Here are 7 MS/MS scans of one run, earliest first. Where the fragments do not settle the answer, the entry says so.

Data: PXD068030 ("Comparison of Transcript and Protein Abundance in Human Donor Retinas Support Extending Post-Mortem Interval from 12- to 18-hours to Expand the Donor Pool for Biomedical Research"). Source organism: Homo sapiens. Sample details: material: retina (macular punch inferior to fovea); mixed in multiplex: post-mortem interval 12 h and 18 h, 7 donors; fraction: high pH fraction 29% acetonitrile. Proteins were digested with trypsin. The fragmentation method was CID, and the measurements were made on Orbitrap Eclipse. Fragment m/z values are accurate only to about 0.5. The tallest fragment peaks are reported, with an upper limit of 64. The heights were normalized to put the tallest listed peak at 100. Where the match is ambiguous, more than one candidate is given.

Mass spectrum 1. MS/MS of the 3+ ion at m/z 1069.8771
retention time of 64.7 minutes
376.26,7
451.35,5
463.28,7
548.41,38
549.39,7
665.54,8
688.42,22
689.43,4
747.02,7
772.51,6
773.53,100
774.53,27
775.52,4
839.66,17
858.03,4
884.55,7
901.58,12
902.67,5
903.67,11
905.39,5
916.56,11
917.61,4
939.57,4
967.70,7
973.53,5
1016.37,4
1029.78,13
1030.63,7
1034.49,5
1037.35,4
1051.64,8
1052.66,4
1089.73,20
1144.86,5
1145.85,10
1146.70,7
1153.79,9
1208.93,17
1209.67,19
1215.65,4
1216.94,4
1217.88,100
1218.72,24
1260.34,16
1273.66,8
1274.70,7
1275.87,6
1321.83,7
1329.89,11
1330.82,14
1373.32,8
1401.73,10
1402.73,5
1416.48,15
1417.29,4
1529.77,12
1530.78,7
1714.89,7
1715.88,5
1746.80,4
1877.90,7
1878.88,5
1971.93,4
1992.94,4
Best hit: [+304.2071]-ASPQPMGGGWQQGGAYNWQQPQPK[+304.2071] isolated at M+1, 0.90
Modified residues: a TMTpro tag on the N-terminus and a TMTpro tag on K24
Elemental formula: C131[13C]14H214N36[15N]4O40S
Theoretical neutral mass: 3205.6013 Da
Fragment ions:
376.26,7 = b1
451.35,5 = y1
463.28,7 = b2
548.41,38 = y2
549.39,7 = y2 isotope
665.54,8 = y8^2
688.42,22 = b4
689.43,4 = b4 isotope
747.02,7 = y9^2
772.51,6 = unassigned
773.53,100 = y4
774.53,27 = y4 isotope
775.52,4 = unassigned
839.66,17 = y12^2
858.03,4 = b15^2
884.55,7 = y5-17
901.58,12 = y5
902.67,5 = y5 isotope
903.67,11 = y13^2
905.39,5 = unassigned
916.56,11 = b6
917.61,4 = b6 isotope
939.57,4 = b16^2
967.70,7 = y14^2
973.53,5 = b7
1016.37,4 = unassigned
1029.78,13 = y6
1030.63,7 = unassigned
1034.49,5 = unassigned
1037.35,4 = unassigned
1051.64,8 = unassigned
1052.66,4 = unassigned
1089.73,20 = b18^2
1144.86,5 = unassigned
1145.85,10 = y18^2
1146.70,7 = unassigned
1153.79,9 = b19^2
1208.93,17 = b20-18^2
1209.67,19 = unassigned
1215.65,4 = y7
1216.94,4 = unassigned
1217.88,100 = b20^2
1218.72,24 = unassigned
1260.34,16 = y20^2
1273.66,8 = b10
1274.70,7 = b10 isotope
1275.87,6 = unassigned
1321.83,7 = unassigned
1329.89,11 = y8
1330.82,14 = unassigned
1373.32,8 = unassigned
1401.73,10 = b11
1402.73,5 = b11 isotope
1416.48,15 = y23^2
1417.29,4 = unassigned
1529.77,12 = b12
1530.78,7 = b12 isotope
1714.89,7 = b15
1715.88,5 = b15 isotope
1746.80,4 = unassigned
1877.90,7 = b16
1878.88,5 = b16 isotope
1971.93,4 = unassigned
1992.94,4 = unassigned

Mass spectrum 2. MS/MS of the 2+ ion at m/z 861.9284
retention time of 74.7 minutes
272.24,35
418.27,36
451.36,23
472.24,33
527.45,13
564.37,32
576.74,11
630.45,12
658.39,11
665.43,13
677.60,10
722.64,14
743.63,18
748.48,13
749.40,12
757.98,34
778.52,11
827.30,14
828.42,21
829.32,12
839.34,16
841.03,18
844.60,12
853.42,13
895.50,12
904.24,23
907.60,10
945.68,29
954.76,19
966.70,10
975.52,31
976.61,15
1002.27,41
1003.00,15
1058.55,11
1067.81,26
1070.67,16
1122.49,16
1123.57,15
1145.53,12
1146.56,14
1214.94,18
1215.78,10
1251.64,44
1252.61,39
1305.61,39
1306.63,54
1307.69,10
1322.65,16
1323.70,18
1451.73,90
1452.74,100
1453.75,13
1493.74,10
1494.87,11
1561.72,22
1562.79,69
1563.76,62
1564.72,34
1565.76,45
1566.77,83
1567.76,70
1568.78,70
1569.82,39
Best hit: [+304.2071]-LC[+57.0215]SYFFEAEPR, 0.99
Modified residues: a TMTpro tag on the N-terminus and carbamidomethylation on C2
Elemental formula: C73[13C]7H116N16[15N]2O22S
Theoretical neutral mass: 1721.8408 Da
Cleavage: one end was not made by the enzyme
Fragment ions:
272.24,35 = y2
418.27,36 = b1
451.36,23 = unassigned
472.24,33 = y4
527.45,13 = unassigned
564.37,32 = unassigned
576.74,11 = unassigned
630.45,12 = unassigned
658.39,11 = unassigned
665.43,13 = b3
677.60,10 = unassigned
722.64,14 = unassigned
743.63,18 = unassigned
748.48,13 = y6
749.40,12 = unassigned
757.98,34 = unassigned
778.52,11 = unassigned
827.30,14 = unassigned
828.42,21 = b4
829.32,12 = b4 isotope
839.34,16 = unassigned
841.03,18 = unassigned
844.60,12 = unassigned
853.42,13 = unassigned
895.50,12 = y7
904.24,23 = unassigned
907.60,10 = unassigned
945.68,29 = unassigned
954.76,19 = unassigned
966.70,10 = unassigned
975.52,31 = b5
976.61,15 = b5 isotope
1002.27,41 = unassigned
1003.00,15 = unassigned
1058.55,11 = y8
1067.81,26 = unassigned
1070.67,16 = unassigned
1122.49,16 = b6
1123.57,15 = unassigned
1145.53,12 = y9
1146.56,14 = unassigned
1214.94,18 = unassigned
1215.78,10 = unassigned
1251.64,44 = b7
1252.61,39 = b7 isotope
1305.61,39 = y10
1306.63,54 = unassigned
1307.69,10 = unassigned
1322.65,16 = b8
1323.70,18 = unassigned
1451.73,90 = b9
1452.74,100 = b9 isotope
1453.75,13 = unassigned
1493.74,10 = unassigned
1494.87,11 = unassigned
1561.72,22 = unassigned
1562.79,69 = unassigned
1563.76,62 = unassigned
1564.72,34 = unassigned
1565.76,45 = unassigned
1566.77,83 = unassigned
1567.76,70 = unassigned
1568.78,70 = unassigned
1569.82,39 = unassigned

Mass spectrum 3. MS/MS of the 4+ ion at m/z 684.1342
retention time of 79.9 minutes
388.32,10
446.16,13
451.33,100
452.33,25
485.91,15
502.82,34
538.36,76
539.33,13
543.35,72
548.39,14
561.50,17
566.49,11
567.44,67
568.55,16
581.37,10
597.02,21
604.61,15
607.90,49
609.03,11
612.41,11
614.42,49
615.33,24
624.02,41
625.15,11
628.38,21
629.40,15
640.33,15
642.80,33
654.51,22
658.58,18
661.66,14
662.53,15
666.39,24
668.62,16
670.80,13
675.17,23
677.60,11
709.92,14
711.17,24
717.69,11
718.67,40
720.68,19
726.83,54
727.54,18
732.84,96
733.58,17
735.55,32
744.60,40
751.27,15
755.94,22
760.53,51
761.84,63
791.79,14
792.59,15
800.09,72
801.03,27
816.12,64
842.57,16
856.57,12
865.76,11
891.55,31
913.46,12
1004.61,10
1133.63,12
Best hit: [+304.2071]-LDNLMLELDGTEN[+0.9840]K[+304.2071]SK[+304.2071], 0.98
Modified residues: a TMTpro tag on the N-terminus, deamidation on N13, a TMTpro tag on K14 and a TMTpro tag on K16
Elemental formula: C100[13C]21H204N22[15N]6O39S
Theoretical neutral mass: 2732.5088 Da
Fragment ions:
388.32,10 = unassigned
446.16,13 = unassigned
451.33,100 = y1
452.33,25 = y1 isotope
485.91,15 = y3^2
502.82,34 = unassigned
538.36,76 = y2
539.33,13 = y2 isotope
543.35,72 = y4^2
548.39,14 = unassigned
561.50,17 = unassigned
566.49,11 = unassigned
567.44,67 = unassigned
568.55,16 = unassigned
581.37,10 = unassigned
597.02,21 = unassigned
604.61,15 = unassigned
607.90,49 = y5^2
609.03,11 = unassigned
612.41,11 = unassigned
614.42,49 = unassigned
615.33,24 = unassigned
624.02,41 = b8^2
625.15,11 = unassigned
628.38,21 = unassigned
629.40,15 = unassigned
640.33,15 = unassigned
642.80,33 = unassigned
654.51,22 = unassigned
658.58,18 = unassigned
661.66,14 = unassigned
662.53,15 = unassigned
666.39,24 = unassigned
668.62,16 = unassigned
670.80,13 = unassigned
675.17,23 = unassigned
677.60,11 = unassigned
709.92,14 = b10^2
711.17,24 = unassigned
717.69,11 = unassigned
718.67,40 = unassigned
720.68,19 = unassigned
726.83,54 = unassigned
727.54,18 = unassigned
732.84,96 = unassigned
733.58,17 = unassigned
735.55,32 = unassigned
744.60,40 = y8^2
751.27,15 = unassigned
755.94,22 = unassigned
760.53,51 = b4 or b11^2
761.84,63 = unassigned
791.79,14 = unassigned
792.59,15 = unassigned
800.09,72 = unassigned
801.03,27 = unassigned
816.12,64 = b12-18^2
842.57,16 = unassigned
856.57,12 = unassigned
865.76,11 = y10^2
891.55,31 = b5
913.46,12 = unassigned
1004.61,10 = b6
1133.63,12 = b7

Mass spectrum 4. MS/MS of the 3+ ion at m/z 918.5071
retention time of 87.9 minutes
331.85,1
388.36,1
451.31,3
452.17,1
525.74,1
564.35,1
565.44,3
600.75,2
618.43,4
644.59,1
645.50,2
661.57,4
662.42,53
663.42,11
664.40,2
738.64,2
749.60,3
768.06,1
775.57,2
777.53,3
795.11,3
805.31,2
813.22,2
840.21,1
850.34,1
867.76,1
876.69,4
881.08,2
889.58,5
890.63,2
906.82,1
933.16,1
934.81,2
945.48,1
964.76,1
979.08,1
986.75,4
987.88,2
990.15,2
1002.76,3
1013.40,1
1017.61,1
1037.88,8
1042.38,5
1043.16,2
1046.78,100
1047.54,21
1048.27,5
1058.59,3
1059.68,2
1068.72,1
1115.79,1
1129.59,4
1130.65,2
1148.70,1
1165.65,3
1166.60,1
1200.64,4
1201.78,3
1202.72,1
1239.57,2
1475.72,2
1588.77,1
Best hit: [+304.2071]-LTVPDDIAAN[+0.9840]C[+57.0215]IYLNIPNK[+304.2071], 0.98
Modified residues: a TMTpro tag on the N-terminus, deamidation on N10, carbamidomethylation on C11 and a TMTpro tag on K19
Elemental formula: C111[13C]14H203N25[15N]4O37S
Theoretical neutral mass: 2752.4966 Da
Fragment ions:
331.85,1 = unassigned
388.36,1 = unassigned
451.31,3 = y1
452.17,1 = y1 isotope
525.74,1 = unassigned
564.35,1 = unassigned
565.44,3 = y2
600.75,2 = unassigned
618.43,4 = b3
644.59,1 = unassigned
645.50,2 = unassigned
661.57,4 = unassigned
662.42,53 = y3
663.42,11 = y3 isotope
664.40,2 = unassigned
738.64,2 = b11^2
749.60,3 = unassigned
768.06,1 = unassigned
775.57,2 = y4
777.53,3 = y10^2
795.11,3 = b12^2
805.31,2 = unassigned
813.22,2 = y11^2
840.21,1 = unassigned
850.34,1 = unassigned
867.76,1 = unassigned
876.69,4 = b13^2
881.08,2 = unassigned
889.58,5 = y5
890.63,2 = y5 isotope
906.82,1 = unassigned
933.16,1 = unassigned
934.81,2 = unassigned
945.48,1 = unassigned
964.76,1 = unassigned
979.08,1 = unassigned
986.75,4 = unassigned
987.88,2 = unassigned
990.15,2 = b15^2
1002.76,3 = y6
1013.40,1 = unassigned
1017.61,1 = unassigned
1037.88,8 = b16-18^2
1042.38,5 = unassigned
1043.16,2 = unassigned
1046.78,100 = b16^2
1047.54,21 = unassigned
1048.27,5 = unassigned
1058.59,3 = b7
1059.68,2 = b7 isotope
1068.72,1 = unassigned
1115.79,1 = unassigned
1129.59,4 = b8
1130.65,2 = b8 isotope
1148.70,1 = unassigned
1165.65,3 = y7
1166.60,1 = y7 isotope
1200.64,4 = b9
1201.78,3 = b9 isotope
1202.72,1 = unassigned
1239.57,2 = unassigned
1475.72,2 = b11
1588.77,1 = unassigned

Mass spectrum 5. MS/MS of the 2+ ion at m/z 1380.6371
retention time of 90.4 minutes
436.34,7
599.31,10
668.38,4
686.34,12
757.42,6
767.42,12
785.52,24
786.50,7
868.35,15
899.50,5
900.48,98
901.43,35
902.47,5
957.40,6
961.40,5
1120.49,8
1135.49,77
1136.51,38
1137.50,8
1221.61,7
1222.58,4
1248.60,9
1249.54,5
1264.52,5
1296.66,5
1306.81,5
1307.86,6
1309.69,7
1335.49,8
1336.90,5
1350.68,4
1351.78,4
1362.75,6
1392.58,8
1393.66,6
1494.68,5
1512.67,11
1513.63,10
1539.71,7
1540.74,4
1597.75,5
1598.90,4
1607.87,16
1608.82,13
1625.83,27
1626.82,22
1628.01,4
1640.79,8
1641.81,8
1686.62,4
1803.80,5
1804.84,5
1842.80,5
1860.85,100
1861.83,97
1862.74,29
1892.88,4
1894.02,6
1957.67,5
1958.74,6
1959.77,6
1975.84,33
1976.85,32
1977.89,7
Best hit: [+304.2071]-MYSVN[+0.9840]GYTFGSLPGLSMC[+57.0215]AEDR, 0.99
Modified residues: a TMTpro tag on the N-terminus, deamidation on N5 and carbamidomethylation on C18
Elemental formula: C113[13C]7H183N27[15N]2O39S3
Theoretical neutral mass: 2759.2566 Da
Fragment ions:
436.34,7 = b1
599.31,10 = b2
668.38,4 = b3-18
686.34,12 = b3
757.42,6 = a4
767.42,12 = b4-18
785.52,24 = b4
786.50,7 = b4 isotope
868.35,15 = y7
899.50,5 = unassigned
900.48,98 = b5
901.43,35 = b5 isotope
902.47,5 = unassigned
957.40,6 = b6
961.40,5 = unassigned
1120.49,8 = b7
1135.49,77 = y10
1136.51,38 = y10 isotope
1137.50,8 = unassigned
1221.61,7 = b8
1222.58,4 = b8 isotope
1248.60,9 = y11
1249.54,5 = y11 isotope
1264.52,5 = unassigned
1296.66,5 = unassigned
1306.81,5 = unassigned
1307.86,6 = unassigned
1309.69,7 = unassigned
1335.49,8 = y12
1336.90,5 = unassigned
1350.68,4 = b9-18
1351.78,4 = b9-18 isotope
1362.75,6 = unassigned
1392.58,8 = y13
1393.66,6 = y13 isotope
1494.68,5 = b11-18
1512.67,11 = b11
1513.63,10 = b11 isotope
1539.71,7 = y14
1540.74,4 = y14 isotope
1597.75,5 = a12
1598.90,4 = unassigned
1607.87,16 = b12-18
1608.82,13 = b12-18 isotope
1625.83,27 = b12
1626.82,22 = b12 isotope
1628.01,4 = unassigned
1640.79,8 = y15
1641.81,8 = y15 isotope
1686.62,4 = unassigned
1803.80,5 = y16
1804.84,5 = y16 isotope
1842.80,5 = y17-18
1860.85,100 = y17
1861.83,97 = y17 isotope
1862.74,29 = unassigned
1892.88,4 = b15
1894.02,6 = b15 isotope
1957.67,5 = unassigned
1958.74,6 = unassigned
1959.77,6 = unassigned
1975.84,33 = y18
1976.85,32 = y18 isotope
1977.89,7 = unassigned

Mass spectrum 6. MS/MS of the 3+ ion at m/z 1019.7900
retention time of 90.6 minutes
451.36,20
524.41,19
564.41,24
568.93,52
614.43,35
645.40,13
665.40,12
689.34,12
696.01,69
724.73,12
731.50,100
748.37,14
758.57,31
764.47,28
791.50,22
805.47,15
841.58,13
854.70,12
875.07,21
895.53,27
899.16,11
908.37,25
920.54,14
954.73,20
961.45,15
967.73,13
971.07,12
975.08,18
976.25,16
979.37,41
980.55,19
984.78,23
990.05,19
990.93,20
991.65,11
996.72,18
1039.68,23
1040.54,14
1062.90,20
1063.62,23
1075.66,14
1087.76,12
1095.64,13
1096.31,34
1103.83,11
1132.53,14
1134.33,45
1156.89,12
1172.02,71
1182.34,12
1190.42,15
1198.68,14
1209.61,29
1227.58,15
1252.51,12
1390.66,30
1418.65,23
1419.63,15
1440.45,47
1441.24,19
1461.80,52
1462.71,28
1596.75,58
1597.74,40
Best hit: [+304.2071]-SSWVMTC[+57.0215]AYAPSGNYVAC[+57.0215]GGLDNIC[+57.0215], 0.90
Modified residues: a TMTpro tag on the N-terminus, carbamidomethylation on C7, carbamidomethylation on C18 and carbamidomethylation on C25
Elemental formula: C124[13C]7H198N32[15N]2O42S4
Theoretical neutral mass: 3056.3461 Da
Cleavage: one end was not made by the enzyme
Fragment ions:
451.36,20 = a2
524.41,19 = unassigned
564.41,24 = unassigned
568.93,52 = unassigned
614.43,35 = b8^2
645.40,13 = unassigned
665.40,12 = b3
689.34,12 = unassigned
696.01,69 = b9^2
724.73,12 = unassigned
731.50,100 = b10^2
748.37,14 = y7
758.57,31 = unassigned
764.47,28 = b4
791.50,22 = unassigned
805.47,15 = unassigned
841.58,13 = unassigned
854.70,12 = unassigned
875.07,21 = unassigned
895.53,27 = b5
899.16,11 = unassigned
908.37,25 = y8
920.54,14 = unassigned
954.73,20 = unassigned
961.45,15 = y9-18
967.73,13 = unassigned
971.07,12 = unassigned
975.08,18 = unassigned
976.25,16 = unassigned
979.37,41 = y9
980.55,19 = y9 isotope
984.78,23 = unassigned
990.05,19 = unassigned
990.93,20 = unassigned
991.65,11 = unassigned
996.72,18 = unassigned
1039.68,23 = unassigned
1040.54,14 = unassigned
1062.90,20 = unassigned
1063.62,23 = unassigned
1075.66,14 = b17^2
1087.76,12 = unassigned
1095.64,13 = unassigned
1096.31,34 = unassigned
1103.83,11 = unassigned
1132.53,14 = unassigned
1134.33,45 = unassigned
1156.89,12 = unassigned
1172.02,71 = unassigned
1182.34,12 = unassigned
1190.42,15 = unassigned
1198.68,14 = unassigned
1209.61,29 = b8-18
1227.58,15 = b8
1252.51,12 = unassigned
1390.66,30 = b9
1418.65,23 = unassigned
1419.63,15 = unassigned
1440.45,47 = b24^2
1441.24,19 = unassigned
1461.80,52 = b10
1462.71,28 = b10 isotope
1596.75,58 = y15
1597.74,40 = y15 isotope

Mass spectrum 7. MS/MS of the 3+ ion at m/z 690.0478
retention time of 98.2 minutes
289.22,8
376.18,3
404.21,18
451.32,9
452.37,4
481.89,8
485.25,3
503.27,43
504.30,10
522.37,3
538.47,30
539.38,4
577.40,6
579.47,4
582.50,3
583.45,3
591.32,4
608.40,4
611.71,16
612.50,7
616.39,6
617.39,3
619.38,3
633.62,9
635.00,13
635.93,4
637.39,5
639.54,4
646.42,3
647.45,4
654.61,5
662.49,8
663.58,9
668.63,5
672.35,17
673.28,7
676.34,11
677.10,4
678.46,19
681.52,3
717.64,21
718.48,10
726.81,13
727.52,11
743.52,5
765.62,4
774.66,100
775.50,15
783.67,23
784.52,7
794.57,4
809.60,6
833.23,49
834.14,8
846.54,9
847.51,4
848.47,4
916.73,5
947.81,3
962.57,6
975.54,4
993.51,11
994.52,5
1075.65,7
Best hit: [+304.2071]-LTESLNIFETIVN[+0.9840]NR, 0.55 / [+304.2071]-LTESLNIFETIVNN[+0.9840]R, 0.45
The doubt is over which residue is modified.
Fragment ions, taking the likeliest candidate:
289.22,8 = y2
376.18,3 = unassigned
404.21,18 = y3
451.32,9 = unassigned
452.37,4 = unassigned
481.89,8 = b6^2
485.25,3 = y4-18
503.27,43 = y4
504.30,10 = y4 isotope
522.37,3 = unassigned
538.47,30 = b7^2
539.38,4 = unassigned
577.40,6 = unassigned
579.47,4 = unassigned
582.50,3 = unassigned
583.45,3 = unassigned
591.32,4 = unassigned
608.40,4 = unassigned
611.71,16 = b8^2
612.50,7 = unassigned
616.39,6 = y5
617.39,3 = y5 isotope
619.38,3 = unassigned
633.62,9 = unassigned
635.00,13 = unassigned
635.93,4 = unassigned
637.39,5 = unassigned
639.54,4 = unassigned
646.42,3 = unassigned
647.45,4 = unassigned
654.61,5 = unassigned
662.49,8 = unassigned
663.58,9 = unassigned
668.63,5 = unassigned
672.35,17 = unassigned
673.28,7 = unassigned
676.34,11 = b9^2
677.10,4 = unassigned
678.46,19 = unassigned
681.52,3 = unassigned
717.64,21 = unassigned
718.48,10 = unassigned
726.81,13 = b10^2
727.52,11 = unassigned
743.52,5 = unassigned
765.62,4 = unassigned
774.66,100 = b11-18^2
775.50,15 = unassigned
783.67,23 = b11^2
784.52,7 = unassigned
794.57,4 = unassigned
809.60,6 = unassigned
833.23,49 = b12^2
834.14,8 = unassigned
846.54,9 = y7
847.51,4 = y7 isotope
848.47,4 = unassigned
916.73,5 = unassigned
947.81,3 = unassigned
962.57,6 = b6
975.54,4 = y8-18
993.51,11 = y8
994.52,5 = y8 isotope
1075.65,7 = b7